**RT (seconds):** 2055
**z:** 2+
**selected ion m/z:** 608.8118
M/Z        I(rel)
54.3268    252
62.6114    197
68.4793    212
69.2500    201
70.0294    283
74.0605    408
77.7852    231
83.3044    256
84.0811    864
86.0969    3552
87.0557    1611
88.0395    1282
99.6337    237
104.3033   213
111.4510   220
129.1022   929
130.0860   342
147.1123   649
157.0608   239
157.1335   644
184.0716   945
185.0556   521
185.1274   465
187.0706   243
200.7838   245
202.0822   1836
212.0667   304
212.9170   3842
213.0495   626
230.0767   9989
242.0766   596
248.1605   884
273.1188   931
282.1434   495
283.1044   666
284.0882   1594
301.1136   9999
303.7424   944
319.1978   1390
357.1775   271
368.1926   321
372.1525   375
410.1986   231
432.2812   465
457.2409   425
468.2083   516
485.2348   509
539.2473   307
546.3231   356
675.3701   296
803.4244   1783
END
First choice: NDALGAENIATK
Chance of being right: 99%
Modifications: none
Elemental formula: C50H85N15O20
Calculated mass: 1215.6095 Da
Protein match: Phosphate-specific transport system accessory protein PhoU (FTRO_0013590, A0A3F3H1B1)
Species: Fructobacillus tropaeoli
Neutral mass: 1215.609 Da
Order not fixed by the main ion series: N1-D2, G5-A6
Fragment matches: 74.0605 = imm(T) | 84.0811 = imm(K-NH3) | 86.0969 = imm(L/I) | 87.0557 = a1 | 88.0395 = imm(D) | 129.1022 = y1-H2O | 130.0860 = y1-NH3 | 147.1123 = y1 | 157.1335 = AL-CO internal | 185.1274 = AL internal | 187.0706 = DA internal | 202.0822 = a2 | 212.0667 = b2-H2O | 213.0495 = b2-NH3 | 230.0767 = b2 | 248.1605 = y2 | 273.1188 = a3 | 283.1044 = b3-H2O | 284.0882 = b3-NH3 | 301.1136 = b3 | 319.1978 = y3 | 357.1775 = ENI internal | 372.1525 = GAEN internal | 432.2812 = y4 | 546.3231 = y5 | 675.3701 = y6 | 803.4244 = y8

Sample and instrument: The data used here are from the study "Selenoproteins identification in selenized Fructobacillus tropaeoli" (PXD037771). The sample analysed here came from Fructobacillus tropaeoli. Sample details: strain: CRL 2034; material: cell-free extract; medium: MRSf; time: 24 h growth; extract: size-exclusion chromatography selenium peak fraction, trypsin digest. Cleaved with trypsin. MS/MS on Q Exactive HF, fragmentation by HCD.